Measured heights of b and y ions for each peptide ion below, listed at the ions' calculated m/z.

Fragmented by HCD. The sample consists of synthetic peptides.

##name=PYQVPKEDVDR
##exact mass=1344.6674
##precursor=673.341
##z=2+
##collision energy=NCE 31
175.119 [114](y1) 261.123 [142](b2) 389.182 [562](b3) 429.719 [51](y7^2+) 479.254 [19](y8^2+)
488.250 [130](b4) 504.241 [29](y4) 543.283 [55](y9^2+) 624.815 [102](y10^2+) 633.284 [30](y5)
761.379 [32](y6) 858.432 [999](y7) 957.500 [193](y8) 1085.559 [120](y9) 1171.563 [20](b10)
1248.622 [37](y10)

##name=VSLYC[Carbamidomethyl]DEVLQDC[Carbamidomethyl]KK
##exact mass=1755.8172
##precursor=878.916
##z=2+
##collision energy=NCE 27
147.113 [149](y1) 300.192 [150](b3) 435.238 [335](y3) 550.265 [377](y4) 647.792 [144](y10^2+)
678.324 [363](y5) 729.324 [969](y11^2+) 738.313 [110](b6) 785.866 [999](y12^2+) 791.408 [719](y6)
829.382 [709](y13^2+) 890.476 [320](y7) 966.424 [125](b8) 1019.519 [313](y8) 1134.546 [495](y9)
1294.577 [980](y10) 1457.640 [341](y11)

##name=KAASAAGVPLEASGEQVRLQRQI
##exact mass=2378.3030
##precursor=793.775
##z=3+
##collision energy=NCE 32
132.102 [4](y1) 200.139 [76](b2) 260.160 [7](y2) 271.176 [110](b3) 358.208 [60](b4)
377.216 [6](b9^2+) 416.262 [11](y3) 429.246 [118](b5) 500.283 [96](b6) 520.820 [41](y8^2+)
544.320 [13](y4) 557.304 [45](b7) 585.341 [13](y9^2+) 613.852 [10](y10^2+) 656.373 [185](b8)
657.368 [74](y11^2+) 692.886 [130](y12^2+) 757.408 [23](y13^2+) 813.950 [19](y14^2+) 862.476 [999](y15^2+)
866.509 [10](b10) 912.010 [83](y16^2+) 940.521 [405](y17^2+) 976.040 [349](y18^2+) 995.552 [10](b11)
1011.558 [181](y19^2+) 1040.632 [9](y8) 1055.074 [200](y20^2+) 1090.593 [265](y21^2+) 1126.111 [210](y22^2+)